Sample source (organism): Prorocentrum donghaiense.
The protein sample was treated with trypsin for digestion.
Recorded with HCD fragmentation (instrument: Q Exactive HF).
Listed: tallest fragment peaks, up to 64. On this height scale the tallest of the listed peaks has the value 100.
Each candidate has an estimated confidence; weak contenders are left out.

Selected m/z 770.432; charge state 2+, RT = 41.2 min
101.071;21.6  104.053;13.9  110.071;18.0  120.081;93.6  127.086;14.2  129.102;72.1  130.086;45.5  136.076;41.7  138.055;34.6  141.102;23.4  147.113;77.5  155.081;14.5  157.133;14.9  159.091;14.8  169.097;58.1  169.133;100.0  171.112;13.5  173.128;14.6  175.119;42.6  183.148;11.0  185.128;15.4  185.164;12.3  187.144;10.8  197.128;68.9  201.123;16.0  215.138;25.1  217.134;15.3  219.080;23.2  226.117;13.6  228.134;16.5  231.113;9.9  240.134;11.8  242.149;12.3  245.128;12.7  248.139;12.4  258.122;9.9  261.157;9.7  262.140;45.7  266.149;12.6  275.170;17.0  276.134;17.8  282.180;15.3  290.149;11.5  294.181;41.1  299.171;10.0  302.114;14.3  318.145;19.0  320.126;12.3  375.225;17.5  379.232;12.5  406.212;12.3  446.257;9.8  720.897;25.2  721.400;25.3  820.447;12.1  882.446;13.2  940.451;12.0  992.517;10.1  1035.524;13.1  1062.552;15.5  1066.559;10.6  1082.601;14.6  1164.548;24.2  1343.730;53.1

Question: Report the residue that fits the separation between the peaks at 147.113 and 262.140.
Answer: The gap equals 115.027 and corresponds to aspartate (D), which has a residue mass of 115.027.

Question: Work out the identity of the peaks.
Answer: 147.113 [y1] | 262.140 [y2] | 375.225 [y3] | 446.257 [y4] | 820.447 [y7] | 1062.552 [y9] | 1343.730 [y12] | 720.897 [y13++] | 197.128 [b2] | 294.181 [b3] | 129.102 [y1-H2O] | 130.086 [y1-NH3] | 169.133 [a2] | 266.149 [internal-PPA] | 282.180 [internal-PAI] | 299.171 [internal-AIN] | 379.232 [internal-PPAI] | 101.071 [imm Q] | 120.081 [imm F] | 721.400 [y13++ iso1]

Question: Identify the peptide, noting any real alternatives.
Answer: VPPAINQFNLAIDK
ID confidence: 0.99